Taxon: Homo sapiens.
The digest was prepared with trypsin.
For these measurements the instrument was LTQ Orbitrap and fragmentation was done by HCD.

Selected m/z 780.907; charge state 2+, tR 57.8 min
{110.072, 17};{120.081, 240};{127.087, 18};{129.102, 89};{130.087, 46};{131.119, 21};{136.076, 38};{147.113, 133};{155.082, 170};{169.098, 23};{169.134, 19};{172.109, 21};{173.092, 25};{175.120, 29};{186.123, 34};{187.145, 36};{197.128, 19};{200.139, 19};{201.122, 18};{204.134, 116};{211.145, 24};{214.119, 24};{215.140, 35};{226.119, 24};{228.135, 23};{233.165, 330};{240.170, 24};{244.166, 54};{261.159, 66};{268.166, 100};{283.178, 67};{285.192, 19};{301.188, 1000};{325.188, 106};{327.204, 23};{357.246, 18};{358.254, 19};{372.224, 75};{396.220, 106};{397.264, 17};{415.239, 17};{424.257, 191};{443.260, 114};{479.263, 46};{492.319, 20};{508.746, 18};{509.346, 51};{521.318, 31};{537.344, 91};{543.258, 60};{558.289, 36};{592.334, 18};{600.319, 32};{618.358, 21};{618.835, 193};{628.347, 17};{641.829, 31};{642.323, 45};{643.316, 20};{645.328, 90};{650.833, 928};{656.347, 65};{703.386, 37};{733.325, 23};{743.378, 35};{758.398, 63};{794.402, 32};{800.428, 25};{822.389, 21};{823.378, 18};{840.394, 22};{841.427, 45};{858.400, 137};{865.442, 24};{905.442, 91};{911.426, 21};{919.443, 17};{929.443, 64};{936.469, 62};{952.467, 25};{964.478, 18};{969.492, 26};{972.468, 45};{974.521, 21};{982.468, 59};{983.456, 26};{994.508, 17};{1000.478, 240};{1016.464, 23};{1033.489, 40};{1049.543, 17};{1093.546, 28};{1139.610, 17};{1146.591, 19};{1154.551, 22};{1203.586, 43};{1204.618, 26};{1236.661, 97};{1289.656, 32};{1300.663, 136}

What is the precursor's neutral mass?
With 1.00728 as the proton mass, (m/z − 1.00728) × 2 = 1559.799 Da.

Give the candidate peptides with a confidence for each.
FIPGLQM[+15.9949]LSDAAPGK
How sure: firm
Other candidates: nothing close

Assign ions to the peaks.
301.19,y3
650.83,y13++
233.17,a2
120.08,Imm-F
618.84,y13-CH4SO++
155.08,internal-PG
1300.66,y13
147.11,y1
204.13,y2
443.26,y5
268.17,internal-IPG
1236.66,y13-CH4SO
905.44,y9
645.33,y7
129.10,y1-H2O
372.22,y4
283.18,y3-H2O
261.16,b2
656.35,internal-PGLQM[+15.9949]L
758.40,y8
543.26,internal-PGLQM[+15.9949]
130.09,y1-NH3
642.32,y13-NH3++
1203.59,y12
1033.49,y10
558.29,y6
186.12,y2-H2O
641.83,y13-H2O++
226.12,internal-APG
211.15,internal-IP
169.10,internal-AP
1016.46,y10-NH3
1146.59,y11
508.75,y10-NH3++
127.09,internal-PG-CO
201.12,internal-LS
1139.61,y12-CH4SO
415.24,b4

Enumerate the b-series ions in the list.
b2 and b4.

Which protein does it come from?
Dimethyladenosine transferase 1, mitochondrial (TFB1M, Q8WVM0), residues 90 to 104.

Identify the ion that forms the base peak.
What appears at m/z 301.188 is y3, namely the last 3 residues (PGK), charge 1+.

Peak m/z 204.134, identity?
m/z 204.134 is due to y2, that is, the last 2 residues (GK), charge 1+.